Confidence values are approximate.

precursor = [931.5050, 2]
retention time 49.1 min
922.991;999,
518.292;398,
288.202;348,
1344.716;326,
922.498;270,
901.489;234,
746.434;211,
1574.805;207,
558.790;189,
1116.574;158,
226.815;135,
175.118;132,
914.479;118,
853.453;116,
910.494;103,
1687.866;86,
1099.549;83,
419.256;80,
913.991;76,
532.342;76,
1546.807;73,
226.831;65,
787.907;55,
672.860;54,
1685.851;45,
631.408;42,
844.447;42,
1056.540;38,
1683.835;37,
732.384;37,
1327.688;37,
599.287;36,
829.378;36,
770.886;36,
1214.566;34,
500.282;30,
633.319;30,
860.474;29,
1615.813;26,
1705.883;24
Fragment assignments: y1 at 175.118, y2 at 288.202, y4 at 518.292, y5 at 633.319, y6 at 732.384, y9 at 1116.574, y9^2 at 558.790, b1 at 419.256, b2 at 532.342, b3 at 631.408, b4 at 746.434, b5 at 860.474, b9 at 1344.716, b9^2 at 672.860, b11 at 1574.805, b11^2 at 787.907, b12^2 at 844.447, y4-18 at 500.282, y9-17 at 1099.549, y10-17 at 1214.566, b9-17 at 1327.688, a11 at 1546.807, prec-18^2 at 922.498, prec-17^2 at 922.991
Top hit: (+304.21)-NLVDNNRVDTEIR 0.99
Modifications: a TMTpro tag on the N-terminus; Elemental formula: C71[13C]7H133N23[15N]2O27; Theoretical neutral mass: 1860.9978 Da; Matched intensity: 76%; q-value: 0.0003; Protein: Polyketide cyclase (Bd3652, Q6MHA0); Protein's organism: Bdellovibrio bacteriovorus; Measured neutral mass: 1860.995 Da

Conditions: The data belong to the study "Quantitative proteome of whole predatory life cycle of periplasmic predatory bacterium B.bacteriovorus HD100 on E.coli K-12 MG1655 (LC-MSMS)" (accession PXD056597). Sample organism: Bdellovibrio bacteriovorus HD100. Experimental condition: strain: HD100 and K-12 MG1655; material: cell pellet; genotype: wild type; medium: Ca/HEPES buffer. Enzymatic digestion was performed using trypsin. Note that the instrument was Orbitrap Fusion Lumos.